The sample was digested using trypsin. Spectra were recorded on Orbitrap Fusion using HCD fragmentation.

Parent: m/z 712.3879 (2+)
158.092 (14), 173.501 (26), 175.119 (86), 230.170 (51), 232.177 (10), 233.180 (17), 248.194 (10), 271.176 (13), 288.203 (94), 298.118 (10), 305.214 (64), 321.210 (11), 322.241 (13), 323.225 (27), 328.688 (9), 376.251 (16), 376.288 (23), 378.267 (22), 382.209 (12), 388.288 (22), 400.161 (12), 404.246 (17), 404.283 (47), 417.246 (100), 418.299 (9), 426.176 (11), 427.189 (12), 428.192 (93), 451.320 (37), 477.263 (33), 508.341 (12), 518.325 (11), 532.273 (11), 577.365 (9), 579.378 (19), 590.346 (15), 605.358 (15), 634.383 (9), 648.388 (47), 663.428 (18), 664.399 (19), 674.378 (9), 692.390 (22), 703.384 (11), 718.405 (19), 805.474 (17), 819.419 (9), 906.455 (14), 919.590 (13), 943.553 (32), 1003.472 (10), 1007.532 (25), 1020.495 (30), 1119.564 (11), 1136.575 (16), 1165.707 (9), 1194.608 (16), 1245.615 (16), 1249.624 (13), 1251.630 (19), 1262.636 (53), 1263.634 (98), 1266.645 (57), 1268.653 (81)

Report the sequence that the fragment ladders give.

The neutral mass calculated from the precursor m/z 712.3879 and charge 2+ is 1422.761 Da.

Reading from the C-terminal end, the y series starts at water plus a proton (19.018):
y1 175.119: +156.101 = R
y2 288.203: +113.084 = L/I
y3 417.246: +129.043 = E
y4 532.273: +115.027 = D
y? 819.419: +287.146 = possibly M + R, or T + W (order not shown)
y? 906.455: +87.036 = S
y? 1020.495: +114.040 = N
From the last y ion to the whole peptide (MH+): 403.27 = V with the terminal +304.21

b ions in order from the N-terminus, measured from a proton (1.007):
b1 404.283: +403.276 = V with the terminal +304.21
b2 518.325: +114.042 = N
b3 605.358: +87.033 = S
b4 692.390: +87.032 = S
b5 805.474: +113.084 = L/I
b7 1007.532: +202.058 = possibly A + M, or D + S (order not shown)
b8 1136.575: +129.043 = E
Interval from the last b ion to the full peptide (MH+ less H2O): 269.18 = possibly L/I + R (order not shown)

Across the two ladders, b 805.474 to the complement of y 532.273: 87.03 = S

Peptide match [TMTpro]-VNSSLSDELR; calc. mass 1422.764 Da. The masses do not tell L from I, so that choice is not read from the ladders.

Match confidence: 99%
Annotated peaks:
158.092 y1-NH3
175.119 y1
271.176 y2-NH3
288.203 y2
305.214 whole tag
376.288 a1
404.283 b1
417.246 y3
518.325 b2
532.273 y4
577.365 a3
605.358 b3
664.399 a4
674.378 b4-H2O
692.390 b4
703.384 precursor-H2O^2
805.474 b5
819.419 y7
906.455 y8
1003.472 y9-NH3
1007.532 b7
1020.495 y9
1136.575 b8